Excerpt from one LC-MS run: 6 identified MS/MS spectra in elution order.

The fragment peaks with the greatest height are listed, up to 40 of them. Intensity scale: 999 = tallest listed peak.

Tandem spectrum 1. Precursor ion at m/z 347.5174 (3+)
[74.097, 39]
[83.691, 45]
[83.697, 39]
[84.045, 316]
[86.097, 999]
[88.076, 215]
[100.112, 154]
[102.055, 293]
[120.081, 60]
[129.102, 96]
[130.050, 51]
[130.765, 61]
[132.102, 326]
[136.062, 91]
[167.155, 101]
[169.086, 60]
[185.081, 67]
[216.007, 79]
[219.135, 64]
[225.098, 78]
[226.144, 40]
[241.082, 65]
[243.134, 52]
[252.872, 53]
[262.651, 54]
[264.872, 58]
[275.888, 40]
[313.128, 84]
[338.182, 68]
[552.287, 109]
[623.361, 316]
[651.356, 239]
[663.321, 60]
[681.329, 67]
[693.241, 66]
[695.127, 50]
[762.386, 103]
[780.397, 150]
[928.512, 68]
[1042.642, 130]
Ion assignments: 132.10 = y1 +L; 552.29 = b5; 651.36 = b6 +V; 780.40 = b7 +E; 243.13 = y2-H2O; 762.39 = b7-H2O; 623.36 = a6; 84.05 = imm. E-H2O; 86.10 = imm. L/I; 102.06 = imm. E
Peptide: KHSQAVEEL
Posterior probability: 99%
Modified residues: none
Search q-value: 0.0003
Observed mass: 1039.530 Da
Order taken from the database: K1-A5

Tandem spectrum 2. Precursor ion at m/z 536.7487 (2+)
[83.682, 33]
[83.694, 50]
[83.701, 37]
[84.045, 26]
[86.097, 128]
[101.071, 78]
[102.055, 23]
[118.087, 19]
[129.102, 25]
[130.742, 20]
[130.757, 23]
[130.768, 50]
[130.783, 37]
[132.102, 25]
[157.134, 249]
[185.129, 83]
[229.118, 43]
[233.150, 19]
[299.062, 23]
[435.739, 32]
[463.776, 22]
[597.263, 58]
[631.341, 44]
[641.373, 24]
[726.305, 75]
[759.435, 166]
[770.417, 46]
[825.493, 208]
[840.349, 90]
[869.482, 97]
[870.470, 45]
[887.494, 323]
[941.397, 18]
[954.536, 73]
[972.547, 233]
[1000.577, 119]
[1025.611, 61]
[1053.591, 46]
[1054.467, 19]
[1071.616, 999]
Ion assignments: 132.10 = y1 +L; 233.15 = y2 +T; 597.26 = b5; 726.31 = b6 +E; 840.35 = b7 +N; 941.40 = b8 +T; 84.05 = a1; 86.10 = imm. L/I; 101.07 = imm. Q; 102.06 = imm. E
Peptide: [Gln->pyro-Glu]-QREEAENTL
Posterior probability: 90%
Modified residues: cyclisation to pyroglutamate on the N-terminus
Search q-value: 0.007
Observed mass: 1071.483 Da
Order taken from the database: Q1-A5
Probably mixed in: ALQKRLDEV [z=2] - 118.09 = y1; 185.13 = b2; 631.34 = y5; 759.44 = y6; 825.49 = b7; 887.49 = y7; 954.54 = b8; 1000.58 = y8

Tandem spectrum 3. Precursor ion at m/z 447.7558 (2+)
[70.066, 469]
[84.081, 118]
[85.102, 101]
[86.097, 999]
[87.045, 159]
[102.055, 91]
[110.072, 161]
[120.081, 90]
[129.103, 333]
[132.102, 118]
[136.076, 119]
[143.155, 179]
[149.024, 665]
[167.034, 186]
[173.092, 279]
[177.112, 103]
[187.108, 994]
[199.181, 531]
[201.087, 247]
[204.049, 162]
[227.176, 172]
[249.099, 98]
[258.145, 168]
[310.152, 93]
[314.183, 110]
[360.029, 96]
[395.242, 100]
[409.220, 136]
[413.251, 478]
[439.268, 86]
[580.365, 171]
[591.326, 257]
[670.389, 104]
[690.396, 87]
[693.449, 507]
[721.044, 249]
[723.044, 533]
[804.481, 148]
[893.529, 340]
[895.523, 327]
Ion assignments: 187.11 = y2 +PA; 310.15 = b3 +THA; 409.22 = b4 +V; 591.33 = b6-H2O; 690.40 = b7-H2O; 70.07 = imm. P; 110.07 = imm. H
Peptide: THAVVTVPA
Posterior probability: 90%
Modified residues: none
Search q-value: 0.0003
Observed mass: 893.497 Da
Order taken from the database: T1-A3, V5-V7, P8-A9

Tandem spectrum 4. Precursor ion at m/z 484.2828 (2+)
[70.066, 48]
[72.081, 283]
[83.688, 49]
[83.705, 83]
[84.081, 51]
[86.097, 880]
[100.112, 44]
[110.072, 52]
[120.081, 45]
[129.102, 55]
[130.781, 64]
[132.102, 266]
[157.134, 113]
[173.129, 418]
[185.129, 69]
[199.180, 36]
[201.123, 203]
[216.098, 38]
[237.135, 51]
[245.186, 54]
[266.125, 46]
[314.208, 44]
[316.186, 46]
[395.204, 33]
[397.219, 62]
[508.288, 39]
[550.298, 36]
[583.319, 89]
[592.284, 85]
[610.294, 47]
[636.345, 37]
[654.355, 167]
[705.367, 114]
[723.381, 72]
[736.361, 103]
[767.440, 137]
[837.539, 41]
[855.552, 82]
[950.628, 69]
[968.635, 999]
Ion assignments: 132.10 = y1 +L; 397.22 = y3 +HQ; 583.32 = y5 +SV; 654.36 = y6 +A; 767.44 = y7 +L; 201.12 = b2 +SL; 314.21 = b3 +L; 636.35 = y6-H2O; 173.13 = a2; 157.13 = internal-LA-CO; 185.13 = internal-LA; 237.14 = internal-VH; 266.13 = internal-HQ; 395.20 = internal-ASVH; 72.08 = imm. V; 86.10 = imm. L/I; 110.07 = imm. H
Peptide: SLLASVHQL
Posterior probability: 90%
Modified residues: none
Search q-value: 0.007
Observed mass: 966.551 Da
Order taken from the database: S1-L2, S5-V6, H7-Q8

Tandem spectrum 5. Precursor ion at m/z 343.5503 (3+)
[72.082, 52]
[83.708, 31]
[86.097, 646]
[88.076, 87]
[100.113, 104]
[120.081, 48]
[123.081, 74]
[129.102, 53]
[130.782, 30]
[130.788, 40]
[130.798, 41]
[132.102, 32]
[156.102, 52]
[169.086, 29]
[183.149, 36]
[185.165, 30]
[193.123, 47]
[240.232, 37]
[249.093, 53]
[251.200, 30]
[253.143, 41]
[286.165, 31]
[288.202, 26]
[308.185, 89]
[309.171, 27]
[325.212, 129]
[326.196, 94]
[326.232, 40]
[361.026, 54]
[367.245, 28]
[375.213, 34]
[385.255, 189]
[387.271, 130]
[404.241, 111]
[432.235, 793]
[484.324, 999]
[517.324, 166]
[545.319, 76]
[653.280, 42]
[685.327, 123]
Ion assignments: 387.27 = y3 +IRV; 484.32 = y4 +P; 375.21 = b3 +RAF; 432.24 = b4 +G; 545.32 = b5 +I; 404.24 = a4; 517.32 = a5; 367.25 = internal-PIR; 72.08 = imm. V; 86.10 = imm. L/I; 120.08 = imm. F
Peptide: RAFGIPIRV
Posterior probability: 99%
Modified residues: none
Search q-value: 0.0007
Observed mass: 1027.629 Da
Order taken from the database: R1-F3, I7-V9

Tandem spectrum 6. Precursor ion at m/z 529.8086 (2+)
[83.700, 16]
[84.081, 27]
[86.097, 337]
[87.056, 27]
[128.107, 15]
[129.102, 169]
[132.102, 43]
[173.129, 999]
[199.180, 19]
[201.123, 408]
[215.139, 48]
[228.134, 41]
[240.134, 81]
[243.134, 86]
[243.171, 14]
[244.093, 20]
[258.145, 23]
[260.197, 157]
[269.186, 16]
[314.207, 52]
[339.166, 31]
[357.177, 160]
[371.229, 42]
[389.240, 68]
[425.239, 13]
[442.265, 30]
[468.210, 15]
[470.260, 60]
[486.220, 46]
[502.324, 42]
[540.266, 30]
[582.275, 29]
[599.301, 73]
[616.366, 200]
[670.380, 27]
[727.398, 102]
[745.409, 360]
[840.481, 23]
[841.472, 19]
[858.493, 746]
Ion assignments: 132.10 = y1 +I; 260.20 = y2 +K; 389.24 = y3 +E; 502.32 = y4 +L; 616.37 = y5 +N; 745.41 = y6 +E; 858.49 = y7 +L; 201.12 = b2 +SL; 314.21 = b3 +L; 670.38 = b6 +ENL; 243.17 = y2-NH3; 371.23 = y3-H2O; 727.40 = y6-H2O; 840.48 = y7-H2O; 841.47 = y7-NH3; 425.24 = b4-H2O; 540.27 = b5-NH3; 173.13 = a2; 215.14 = internal-LE-CO; 228.13 = internal-NL; 240.13 = internal-EK-H2O; 243.13 = internal-LE; 244.09 = internal-EN; 258.15 = internal-EK; 339.17 = internal-LEN-H2O; 357.18 = internal-LEN; 470.26 = internal-LLEN; 486.22 = internal-ENLE; 84.08 = imm. K-NH3; 86.10 = imm. L/I; 87.06 = imm. N
Peptide: SLLENLEKI
Posterior probability: 98%
Modified residues: none
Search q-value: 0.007
Observed mass: 1057.603 Da
Order taken from the database: S1-L2

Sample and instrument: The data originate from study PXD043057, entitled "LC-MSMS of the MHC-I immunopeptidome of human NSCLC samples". The sample derives from Homo sapiens. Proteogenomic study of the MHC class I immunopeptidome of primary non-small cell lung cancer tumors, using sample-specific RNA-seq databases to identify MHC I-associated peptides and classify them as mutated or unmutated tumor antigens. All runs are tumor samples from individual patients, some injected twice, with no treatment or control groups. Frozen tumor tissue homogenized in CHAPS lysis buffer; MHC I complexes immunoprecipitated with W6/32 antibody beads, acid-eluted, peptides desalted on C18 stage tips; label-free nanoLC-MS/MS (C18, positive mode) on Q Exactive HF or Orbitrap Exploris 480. Sample conditions: material: lung tumor tissue; clinical group: non-small cell lung carcinoma; extract: MHC class I immunoprecipitation (W6/32), eluted peptides. Peptides analyzed as is, no protease digest.